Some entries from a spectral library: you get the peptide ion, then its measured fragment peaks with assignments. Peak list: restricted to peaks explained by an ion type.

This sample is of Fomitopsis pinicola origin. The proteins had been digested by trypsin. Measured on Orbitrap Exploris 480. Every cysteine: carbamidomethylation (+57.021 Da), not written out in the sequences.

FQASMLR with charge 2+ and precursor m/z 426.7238
120.08	100	imm. F
175.12	26	y1
259.11	8	b2-NH3
276.13	7	b2
288.20	6	y2
344.18	5	y6-H2O^2
506.28	6	y4
577.31	45	y5
688.35	10	y6-NH3
705.37	7	y6
Chance of being right: 98%

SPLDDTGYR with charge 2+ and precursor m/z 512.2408
136.08	18	imm. Y
157.10	63	a2
158.09	6	y1-NH3
159.08	6	int TG
175.12	19	y1
183.15	29	int PL-CO
185.09	56	b2
211.14	15	int PL
280.17	8	b3-H2O
298.18	6	b3
326.17	5	int PLD
395.20	9	y3
468.73	34	y8^2
496.25	48	y4
611.28	36	y5
726.30	100	y6
839.39	94	y7
936.45	6	y8
Chance of being right: 99%

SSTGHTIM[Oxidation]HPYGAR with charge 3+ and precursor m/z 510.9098
147.08	19	a2
175.07	13	b2
175.12	22	y1
258.11	10	b3-H2O
282.15	77	y5^2
303.18	16	y3
466.25	14	y4
489.57	17	precursor-CH4SO^3
563.29	100	y5
571.25	12	b6
700.35	10	y6
783.39	15	y7-CH4SO
831.36	13	b8
997.52	12	y9-CH4SO
Chance of being right: 99%